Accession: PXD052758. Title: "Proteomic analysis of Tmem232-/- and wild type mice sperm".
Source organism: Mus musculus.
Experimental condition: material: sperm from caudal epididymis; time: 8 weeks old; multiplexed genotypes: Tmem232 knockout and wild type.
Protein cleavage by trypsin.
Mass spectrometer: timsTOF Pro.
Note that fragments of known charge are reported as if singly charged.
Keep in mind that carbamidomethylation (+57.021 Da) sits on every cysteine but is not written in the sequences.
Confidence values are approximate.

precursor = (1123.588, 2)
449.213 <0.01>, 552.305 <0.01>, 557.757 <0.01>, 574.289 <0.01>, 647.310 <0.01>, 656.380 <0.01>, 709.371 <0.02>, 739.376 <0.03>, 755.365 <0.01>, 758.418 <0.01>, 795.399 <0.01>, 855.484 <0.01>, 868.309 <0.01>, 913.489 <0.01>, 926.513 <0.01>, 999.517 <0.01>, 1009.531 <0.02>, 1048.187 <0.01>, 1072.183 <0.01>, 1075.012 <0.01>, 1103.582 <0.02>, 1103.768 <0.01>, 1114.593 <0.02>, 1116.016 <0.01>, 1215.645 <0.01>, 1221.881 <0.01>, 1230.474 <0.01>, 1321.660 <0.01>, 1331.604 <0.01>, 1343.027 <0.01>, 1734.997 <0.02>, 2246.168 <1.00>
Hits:
1) LDHTLQSPWEIAAQWVVPR | 90%
Calculated mass: 2245.1644 Da; Backbone bonds with an ion: 5 of 18; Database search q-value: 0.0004; Protein match: Glycosaminoglycan xylosylkinase (Fam20b, Q8VCS3); Position in protein: 56-74; Species: Mus musculus
Assignments: 2246.168 is prec; 1114.593 is prec-H2O++; 1009.531 is y17++; 656.380 is y5; 795.399 is b7; 449.213 is b4-H2O; 926.513 is y8; 855.484 is y7